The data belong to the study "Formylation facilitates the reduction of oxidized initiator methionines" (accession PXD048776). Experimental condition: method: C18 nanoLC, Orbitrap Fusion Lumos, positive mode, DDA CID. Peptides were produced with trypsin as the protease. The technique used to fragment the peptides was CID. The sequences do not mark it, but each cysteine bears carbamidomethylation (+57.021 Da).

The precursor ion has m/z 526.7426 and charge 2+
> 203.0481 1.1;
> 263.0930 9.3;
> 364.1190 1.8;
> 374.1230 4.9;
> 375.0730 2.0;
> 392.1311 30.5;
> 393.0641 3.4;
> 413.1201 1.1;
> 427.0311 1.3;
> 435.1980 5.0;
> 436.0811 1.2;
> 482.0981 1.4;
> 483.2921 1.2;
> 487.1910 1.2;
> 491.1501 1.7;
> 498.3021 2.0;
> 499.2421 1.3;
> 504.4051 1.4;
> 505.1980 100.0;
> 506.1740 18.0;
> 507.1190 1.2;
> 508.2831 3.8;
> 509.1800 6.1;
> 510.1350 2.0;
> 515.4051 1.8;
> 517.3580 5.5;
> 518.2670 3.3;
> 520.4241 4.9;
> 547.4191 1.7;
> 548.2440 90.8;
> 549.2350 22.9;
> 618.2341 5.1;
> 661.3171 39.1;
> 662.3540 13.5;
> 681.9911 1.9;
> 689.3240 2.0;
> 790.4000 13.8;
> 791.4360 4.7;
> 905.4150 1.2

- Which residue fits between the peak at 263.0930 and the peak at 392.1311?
  The gap comes to 129.0381. The residue that fits is glutamate (E), residue mass 129.0426.

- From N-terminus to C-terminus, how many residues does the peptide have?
  Number of residues: 9.

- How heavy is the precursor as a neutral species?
  The expression (m/z − 1.00728) × 2 evaluates to 1051.471 Da.

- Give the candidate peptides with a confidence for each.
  {"AYEALLEDE": "99%"}

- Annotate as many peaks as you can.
  505.1980: y4, 392.1311: y3, 790.4000: b7, 263.0930: y2, 435.1980: b4, 374.1230: y3-H2O, 689.3240: y6, 905.4150: b8, 487.1910: y4-H2O

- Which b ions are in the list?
  b4, b7 and b8.

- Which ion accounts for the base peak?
  The identity of the m/z 505.1980 peak is y4: the last 4 residues (LEDE), charge 1+.

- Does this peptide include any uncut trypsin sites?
  Missed sites: 0.